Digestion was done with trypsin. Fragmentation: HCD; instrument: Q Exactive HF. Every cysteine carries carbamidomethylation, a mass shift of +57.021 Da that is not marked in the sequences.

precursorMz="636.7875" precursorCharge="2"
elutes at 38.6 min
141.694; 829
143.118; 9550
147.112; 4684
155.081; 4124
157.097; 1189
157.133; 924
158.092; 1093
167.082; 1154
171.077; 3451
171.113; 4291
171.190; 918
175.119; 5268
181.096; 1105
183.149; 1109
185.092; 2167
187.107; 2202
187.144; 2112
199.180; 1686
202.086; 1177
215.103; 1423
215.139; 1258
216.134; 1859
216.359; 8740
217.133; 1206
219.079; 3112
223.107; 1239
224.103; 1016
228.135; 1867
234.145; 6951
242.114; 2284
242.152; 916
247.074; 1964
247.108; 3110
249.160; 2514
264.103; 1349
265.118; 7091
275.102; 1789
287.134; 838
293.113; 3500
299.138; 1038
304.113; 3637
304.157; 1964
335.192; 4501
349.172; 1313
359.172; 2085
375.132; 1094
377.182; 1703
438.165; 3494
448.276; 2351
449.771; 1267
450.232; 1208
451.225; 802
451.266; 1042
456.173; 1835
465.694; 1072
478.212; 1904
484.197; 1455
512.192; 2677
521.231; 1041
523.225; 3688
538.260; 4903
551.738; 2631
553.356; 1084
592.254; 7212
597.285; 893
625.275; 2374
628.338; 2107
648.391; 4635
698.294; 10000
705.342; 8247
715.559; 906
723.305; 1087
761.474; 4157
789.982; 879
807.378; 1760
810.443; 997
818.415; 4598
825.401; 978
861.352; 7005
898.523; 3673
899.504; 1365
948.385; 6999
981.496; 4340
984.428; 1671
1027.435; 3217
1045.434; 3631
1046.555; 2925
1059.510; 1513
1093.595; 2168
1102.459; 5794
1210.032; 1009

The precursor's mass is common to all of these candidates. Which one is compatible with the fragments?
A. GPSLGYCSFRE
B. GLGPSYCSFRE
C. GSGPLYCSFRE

Answer: B
Per candidate, the matched b and y ions number 7 for A, 12 for B and 7 for C.

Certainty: secure
Explained peaks: y(2)+ +RE 304.157, y(3)+ +F 451.225, y(4)+ +S 538.260, y(5)+ +C 698.294, y(6)+ +Y 861.352, y(7)+ +S 948.385, y(8)+ +P 1045.434, y(8)++ 523.225, y(9)+ +G 1102.459, y(9)++ 551.738, b(2)+ +GL 171.113, b(3)+ +G 228.135, y(2)-NH3+ 287.134, y(4)-NH3+ 521.231, y(7)-H2O++ 465.694, y(8)-H2O+ 1027.435, a(2)+ 143.118, int(GPS-H2O) 224.103, int(GPS) 242.114